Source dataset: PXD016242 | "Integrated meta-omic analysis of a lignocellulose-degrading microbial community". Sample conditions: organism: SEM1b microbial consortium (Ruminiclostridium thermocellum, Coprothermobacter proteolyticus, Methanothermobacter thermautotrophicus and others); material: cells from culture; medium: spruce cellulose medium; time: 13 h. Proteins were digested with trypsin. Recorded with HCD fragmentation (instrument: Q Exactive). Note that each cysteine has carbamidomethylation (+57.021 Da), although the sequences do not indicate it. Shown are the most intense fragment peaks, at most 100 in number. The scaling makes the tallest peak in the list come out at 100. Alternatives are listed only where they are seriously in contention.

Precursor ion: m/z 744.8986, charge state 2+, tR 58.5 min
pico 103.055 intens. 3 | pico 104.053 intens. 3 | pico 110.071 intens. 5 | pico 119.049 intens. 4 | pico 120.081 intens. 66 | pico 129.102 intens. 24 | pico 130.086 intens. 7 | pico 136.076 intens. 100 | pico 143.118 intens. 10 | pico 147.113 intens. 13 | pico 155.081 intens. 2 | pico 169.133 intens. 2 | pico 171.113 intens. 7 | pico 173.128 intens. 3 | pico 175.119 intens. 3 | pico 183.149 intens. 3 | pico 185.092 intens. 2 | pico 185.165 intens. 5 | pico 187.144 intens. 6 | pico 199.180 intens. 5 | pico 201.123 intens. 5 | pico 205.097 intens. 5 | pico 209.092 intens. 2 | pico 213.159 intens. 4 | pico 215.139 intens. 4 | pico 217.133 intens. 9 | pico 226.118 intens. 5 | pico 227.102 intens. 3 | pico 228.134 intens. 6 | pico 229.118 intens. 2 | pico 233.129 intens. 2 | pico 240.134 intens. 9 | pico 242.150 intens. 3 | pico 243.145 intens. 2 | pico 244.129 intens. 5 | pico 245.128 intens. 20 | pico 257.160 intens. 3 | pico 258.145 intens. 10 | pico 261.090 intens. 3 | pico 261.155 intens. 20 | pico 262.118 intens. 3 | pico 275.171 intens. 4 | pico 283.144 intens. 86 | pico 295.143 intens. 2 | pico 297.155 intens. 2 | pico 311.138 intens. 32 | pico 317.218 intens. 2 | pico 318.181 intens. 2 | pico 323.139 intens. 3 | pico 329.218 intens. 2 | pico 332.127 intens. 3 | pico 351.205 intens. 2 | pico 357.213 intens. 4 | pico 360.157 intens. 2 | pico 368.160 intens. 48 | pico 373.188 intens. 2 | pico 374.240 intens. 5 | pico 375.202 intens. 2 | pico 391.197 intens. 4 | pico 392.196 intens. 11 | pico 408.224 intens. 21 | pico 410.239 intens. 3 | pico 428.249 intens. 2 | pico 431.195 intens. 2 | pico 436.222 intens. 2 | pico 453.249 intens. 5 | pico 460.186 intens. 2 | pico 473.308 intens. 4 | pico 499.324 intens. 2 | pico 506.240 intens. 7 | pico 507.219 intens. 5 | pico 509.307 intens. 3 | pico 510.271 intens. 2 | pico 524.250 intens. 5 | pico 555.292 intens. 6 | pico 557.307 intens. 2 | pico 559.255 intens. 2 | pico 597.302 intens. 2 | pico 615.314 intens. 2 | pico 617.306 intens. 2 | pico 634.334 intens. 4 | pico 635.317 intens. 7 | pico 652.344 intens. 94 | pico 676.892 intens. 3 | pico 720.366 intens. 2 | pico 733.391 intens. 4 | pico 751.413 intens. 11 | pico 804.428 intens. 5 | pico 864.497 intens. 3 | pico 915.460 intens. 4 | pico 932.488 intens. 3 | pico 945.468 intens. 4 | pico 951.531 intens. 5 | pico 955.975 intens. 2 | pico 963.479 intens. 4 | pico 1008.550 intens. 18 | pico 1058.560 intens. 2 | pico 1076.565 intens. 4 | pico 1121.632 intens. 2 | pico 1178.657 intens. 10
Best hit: YFGLGSLVPFFNK
Conf.: 99%
Intensity explained: 80% | Taxon: Acetivibrio thermocellus | Measured neutral mass: 1487.783 Da
Fragment annotation: 120.08 (immonium F) | 129.10 (y1-H2O) | 130.09 (y1-NH3) | 136.08 (immonium Y) | 143.12 (GL-CO internal) | 147.11 (y1) | 171.11 (GL internal) | 173.13 (SL-CO internal) | 185.17 (LV-CO internal) | 201.12 (SL internal) | 205.10 (FG internal) | 213.16 (LV internal) | 217.13 (PF-CO internal) | 228.13 (GLG internal) | 240.13 (LGS-H2O internal) | 243.15 (y2-H2O) | 244.13 (y2-NH3) | 245.13 (PF internal) | 258.15 (LGS internal) | 261.16 (y2) | 262.12 (FN internal) | 283.14 (a2) | 295.14 (FF internal) | 311.14 (b2) | 318.18 (FGL internal) | 357.21 (GSLV internal) | 368.16 (b3) | 375.20 (FGLG internal) | 391.20 (y3-NH3) | 392.20 (PFF internal) | 408.22 (y3) | 506.24 (PFFN internal) | 555.29 (y4) | 635.32 (y5-NH3) | 652.34 (y5) | 720.37 (b7-H2O) | 751.41 (y6) | 864.50 (y7) | 951.53 (y8) | 1008.55 (y9) | 1121.63 (y10) | 1178.66 (y11)
Probably co-isolated: TLGTLM[+15.9949]SSGVLLIQAMEVVQK, charge 3, m/z 745.41; its peaks: 215.14 (b2) | 275.17 (y2) | 374.24 (y3) | 473.31 (y4) | 733.39 (y6) | 804.43 (y7) | 932.49 (y8) | 963.48 (b10) | 1076.57 (b11)